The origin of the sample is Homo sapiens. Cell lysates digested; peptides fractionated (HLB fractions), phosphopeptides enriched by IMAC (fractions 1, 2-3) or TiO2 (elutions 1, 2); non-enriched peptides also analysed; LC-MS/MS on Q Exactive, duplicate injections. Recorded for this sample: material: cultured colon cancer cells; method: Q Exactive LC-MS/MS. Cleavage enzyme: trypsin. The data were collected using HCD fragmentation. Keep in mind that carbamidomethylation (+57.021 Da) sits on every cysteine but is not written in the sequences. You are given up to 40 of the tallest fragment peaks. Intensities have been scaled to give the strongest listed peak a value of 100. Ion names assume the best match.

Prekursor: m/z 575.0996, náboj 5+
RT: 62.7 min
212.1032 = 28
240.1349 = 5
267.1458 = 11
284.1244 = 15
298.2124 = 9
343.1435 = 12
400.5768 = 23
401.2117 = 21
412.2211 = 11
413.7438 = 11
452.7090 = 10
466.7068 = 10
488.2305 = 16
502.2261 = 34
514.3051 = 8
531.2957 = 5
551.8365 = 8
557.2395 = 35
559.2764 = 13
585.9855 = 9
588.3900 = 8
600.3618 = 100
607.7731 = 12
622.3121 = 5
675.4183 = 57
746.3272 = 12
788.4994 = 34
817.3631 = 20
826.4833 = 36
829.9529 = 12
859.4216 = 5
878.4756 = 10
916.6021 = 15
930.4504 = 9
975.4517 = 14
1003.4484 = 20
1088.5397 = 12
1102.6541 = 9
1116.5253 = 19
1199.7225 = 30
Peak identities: [(588.39, "y5"), (675.42, "y6 +S"), (788.50, "y7 +I"), (916.60, "y8 +K"), (1102.65, "y10 +GE"), (551.84, "y10++"), (1199.72, "y11 +P"), (600.36, "y11++"), (400.58, "y11+++"), (829.95, "y16++"), (878.48, "y17++ +P"), (585.99, "y17+++"), (746.33, "b6"), (466.71, "b7++ +W"), (1003.45, "b8 +A"), (502.23, "b8++"), (1116.53, "b9 +I"), (975.45, "a8"), (1088.54, "a9"), (212.10, "int(PGG)"), (284.12, "int(PGE)"), (343.14, "int(PGGM)"), (412.22, "int(PGEK)"), (557.24, "int(PGGMVD)")]
Candidate: RKDCGEWAIPGGMVDPGEKISATLKR
Certainty: strong, 90%
Mods: only the fixed ones | Monoisotopic mass: 2870.4531 Da | Explained intensity: 73% | Protein match: ADP-ribose pyrophosphatase, mitochondrial (NUDT9, Q9BW91) | Taxon: Homo sapiens | Residues the ladder does not order: R1-E6, G11-D15, G17-E18, A22-R26